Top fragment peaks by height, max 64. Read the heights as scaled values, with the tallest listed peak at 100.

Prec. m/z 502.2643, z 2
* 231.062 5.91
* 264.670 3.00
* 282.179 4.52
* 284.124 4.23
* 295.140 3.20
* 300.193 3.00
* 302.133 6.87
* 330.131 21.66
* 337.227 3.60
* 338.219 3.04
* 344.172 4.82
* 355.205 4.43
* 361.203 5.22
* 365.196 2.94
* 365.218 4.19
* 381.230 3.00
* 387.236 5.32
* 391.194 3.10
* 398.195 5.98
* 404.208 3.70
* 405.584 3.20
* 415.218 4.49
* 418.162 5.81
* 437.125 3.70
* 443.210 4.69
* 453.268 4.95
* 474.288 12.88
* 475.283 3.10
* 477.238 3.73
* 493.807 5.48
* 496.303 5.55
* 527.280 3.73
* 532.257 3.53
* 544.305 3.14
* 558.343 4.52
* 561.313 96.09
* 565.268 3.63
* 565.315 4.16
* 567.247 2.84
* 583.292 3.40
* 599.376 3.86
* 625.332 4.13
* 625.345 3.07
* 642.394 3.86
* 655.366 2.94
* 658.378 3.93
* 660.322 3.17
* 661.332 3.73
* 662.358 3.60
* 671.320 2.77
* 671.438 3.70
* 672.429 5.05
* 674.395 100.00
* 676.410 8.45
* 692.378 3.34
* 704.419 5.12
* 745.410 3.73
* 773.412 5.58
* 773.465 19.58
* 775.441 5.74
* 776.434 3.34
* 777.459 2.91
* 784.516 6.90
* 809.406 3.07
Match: N[+0.9840]DVLSIWR
Reliability: firm, 98%
Calculated monoisotopic mass: 1002.5134 Da
Explained intensity: 59%
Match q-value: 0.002
Protein: Lipoprotein (E1J06_13170, A0AAX2R576)
Location: 94-101
Organism: Phocaeicola dorei
Precursor neutral mass: 1002.514 Da
Order not fixed by the main ion series: N1-D2, W7-R8
Identified fragments:
b_2: 231.062
int VLS-H2O: 282.179
int VLS: 300.193
a_3: 302.133
b_3: 330.131
y_2-NH3: 344.172
y_2: 361.203
y_6^2: 387.236
a_4: 415.218
b_4: 443.210
y_3: 474.288
y_4: 561.313
y_5: 674.395
y_6: 773.465

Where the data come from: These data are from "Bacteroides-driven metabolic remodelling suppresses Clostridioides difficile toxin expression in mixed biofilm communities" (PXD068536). Organism: Phocaeicola dorei CL02T00C15. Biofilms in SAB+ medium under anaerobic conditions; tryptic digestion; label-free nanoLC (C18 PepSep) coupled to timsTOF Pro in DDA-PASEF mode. Recorded for this sample: strain: CL02T00C15; medium: SAB+ broth. Protease: trypsin. Spectra were acquired on timsTOF Pro.